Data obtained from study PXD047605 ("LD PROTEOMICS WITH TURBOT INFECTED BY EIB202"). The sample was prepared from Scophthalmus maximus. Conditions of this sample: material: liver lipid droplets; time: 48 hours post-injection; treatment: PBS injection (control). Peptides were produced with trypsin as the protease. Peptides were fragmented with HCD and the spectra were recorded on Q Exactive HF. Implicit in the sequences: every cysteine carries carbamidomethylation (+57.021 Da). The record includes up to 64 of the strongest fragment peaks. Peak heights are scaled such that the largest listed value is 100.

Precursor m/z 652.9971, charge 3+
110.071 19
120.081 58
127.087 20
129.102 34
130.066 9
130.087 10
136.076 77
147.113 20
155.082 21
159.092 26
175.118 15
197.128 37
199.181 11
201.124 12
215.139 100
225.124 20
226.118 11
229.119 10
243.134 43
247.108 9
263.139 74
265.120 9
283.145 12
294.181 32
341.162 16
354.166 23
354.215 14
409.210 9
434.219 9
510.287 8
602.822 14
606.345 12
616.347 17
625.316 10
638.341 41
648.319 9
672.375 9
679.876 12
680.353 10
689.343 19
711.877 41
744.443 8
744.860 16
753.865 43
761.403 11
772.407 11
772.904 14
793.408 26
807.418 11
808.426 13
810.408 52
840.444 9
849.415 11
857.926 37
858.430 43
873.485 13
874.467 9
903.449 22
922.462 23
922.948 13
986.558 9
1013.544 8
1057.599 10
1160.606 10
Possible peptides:
- ELEYFAM[+15.9949]ALEKPQKPF (99%)
Mods: oxidation on M7; Theoretical neutral mass: 1955.9703 Da; Mass error: -0.4 ppm; Intensity explained: 52%; Bonds covered: 11 of 15; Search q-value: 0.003; Neutral mass: 1955.969 Da; Peptide ends: one end was not made by the enzyme
Assigned peaks:
  263.139 y2 +PF
  616.347 y5 +PQK
  744.443 y6 +K
  873.485 y7 +E
  986.558 y8 +L
  1057.599 y9 +A
  602.822 y10^2 +M[+15.9949]
  638.341 y11^2 +A
  711.877 y12^2 +F
  793.408 y13^2 +Y
  857.926 y14^2 +E
  243.134 b2 +EL
  606.345 y11-64^2
  679.876 y12-64^2
  761.403 y13-64^2
  849.415 y14-17^2
  225.124 b2-18
  354.166 b3-18
  215.139 a2
  226.118 internal PQ
  354.215 internal KPQ
  120.081 imm F
  136.076 imm Y
  858.430 y14^2+i